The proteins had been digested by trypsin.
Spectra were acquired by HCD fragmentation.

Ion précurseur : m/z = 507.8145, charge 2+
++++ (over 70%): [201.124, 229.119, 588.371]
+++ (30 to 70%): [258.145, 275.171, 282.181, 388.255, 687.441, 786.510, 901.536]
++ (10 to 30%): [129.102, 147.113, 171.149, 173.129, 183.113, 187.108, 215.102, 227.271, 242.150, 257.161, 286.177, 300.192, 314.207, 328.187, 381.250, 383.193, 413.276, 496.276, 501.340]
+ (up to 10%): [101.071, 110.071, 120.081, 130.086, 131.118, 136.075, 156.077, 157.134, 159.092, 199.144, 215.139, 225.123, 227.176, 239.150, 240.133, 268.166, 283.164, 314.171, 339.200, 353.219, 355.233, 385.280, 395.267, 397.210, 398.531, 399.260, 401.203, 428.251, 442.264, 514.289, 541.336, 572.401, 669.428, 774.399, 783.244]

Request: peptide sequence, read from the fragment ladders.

A precursor at m/z 507.8145 with charge 2+ means a neutral mass of 1013.614 Da.

y series, C-terminal end first, starting from the mass of water plus a proton (19.018):
y1 147.113: +128.095 = K
y2 275.171: +128.058 = Q
y3 388.255: +113.084 = L/I
y4 501.340: +113.085 = L/I
y5 588.371: +87.031 = S
y6 687.441: +99.070 = V
y7 786.510: +99.069 = V
y8 901.536: +115.026 = D
Subtracting the last y ion from MH+: 113.09 = L/I

b ions in order from the N-terminus, measured from a proton (1.007):
b2 229.119: +228.112 = possibly D + L/I, or E + V, or M + P
b3 328.187: +99.068 = V
b5 514.289: +186.102 = possibly S + V

So the match is IDVVSILQK, and its mass works out to 1013.612 Da. Note that the steps do not separate L from I.

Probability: 99%
Peak annotations:
101.071	imm Q
129.102	y1-H2O
130.086	y1-NH3
147.113	y1
171.149	VV-CO internal
187.108	VS internal
199.144	VV internal
201.124	a2
215.102	DV internal
227.176	IL internal
229.119	b2
242.150	LQ internal
257.161	y2-H2O
258.145	y2-NH3
275.171	y2
286.177	y5-NH3++
300.192	a3
314.171	DVV internal
314.207	SIL internal
328.187	b3
355.233	ILQ internal
388.255	y3
399.260	VVSI internal
401.203	DVVS internal
413.276	VSIL internal
442.264	y8-H2O++
496.276	b5-H2O
501.340	y4
514.289	b5
588.371	y5
669.428	y6-H2O
687.441	y6
786.510	y7
901.536	y8